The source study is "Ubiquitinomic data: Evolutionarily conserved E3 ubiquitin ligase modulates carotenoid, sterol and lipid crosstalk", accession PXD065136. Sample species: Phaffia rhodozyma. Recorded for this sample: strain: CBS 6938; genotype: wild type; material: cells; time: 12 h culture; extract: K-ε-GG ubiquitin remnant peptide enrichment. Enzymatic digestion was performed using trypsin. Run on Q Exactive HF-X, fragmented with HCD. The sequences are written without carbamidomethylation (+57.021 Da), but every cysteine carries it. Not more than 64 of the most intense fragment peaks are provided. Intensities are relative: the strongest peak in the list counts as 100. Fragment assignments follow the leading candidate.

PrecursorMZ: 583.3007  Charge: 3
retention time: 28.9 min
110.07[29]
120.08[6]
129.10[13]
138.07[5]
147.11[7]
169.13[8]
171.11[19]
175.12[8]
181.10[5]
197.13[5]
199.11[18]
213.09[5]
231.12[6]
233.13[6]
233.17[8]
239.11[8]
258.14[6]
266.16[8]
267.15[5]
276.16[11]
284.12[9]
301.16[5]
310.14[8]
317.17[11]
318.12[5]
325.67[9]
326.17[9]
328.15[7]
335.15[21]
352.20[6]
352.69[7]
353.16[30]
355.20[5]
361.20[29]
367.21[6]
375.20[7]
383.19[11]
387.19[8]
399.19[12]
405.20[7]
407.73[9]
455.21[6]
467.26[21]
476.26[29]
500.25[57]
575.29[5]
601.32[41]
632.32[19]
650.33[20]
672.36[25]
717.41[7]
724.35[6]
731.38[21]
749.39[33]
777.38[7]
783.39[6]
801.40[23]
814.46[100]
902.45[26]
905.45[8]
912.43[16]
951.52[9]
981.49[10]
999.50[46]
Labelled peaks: 147.11 y1 +K; 276.16 y2 +E; 405.20 y3 +E; 601.32 y5 +PV; 301.16 y5^2; 672.36 y6 +A; 801.40 y7 +E; 902.45 y8 +T; 999.50 y9 +P; 500.25 y9^2; 266.16 b2 +KH; 367.21 b3 +T; 650.33 b6 +PDA; 325.67 b6^2; 749.39 b7 +V; 375.20 b7^2; 129.10 y1-18; 258.14 y2-18; 387.19 y3-18; 783.39 y7-18; 981.49 y9-18; 632.32 b6-18; 731.38 b7-18; 169.13 int(VP-28); 171.11 int(AV); 181.10 int(TP-18); 197.13 int(VP); 199.11 int(TP); 213.09 int(PD); 239.11 int(HT); 284.12 int(PDA); 310.14 int(PTE-18); 326.17 int(PVE); 328.15 int(PTE); 383.19 int(PDAV); 399.19 int(PTEA); 455.21 int(PVEE); 110.07 H immonium
Suggested sequence: KHTPDAVPTEAPVEEK
Conf.: 99%
Modifications: none | Mass error: +0.8 ppm | Intensity explained: 60% | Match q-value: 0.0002 | Taxon: Phaffia rhodozyma | Order not fixed by the main ion series: K1-H2, P4-A6, P12-V13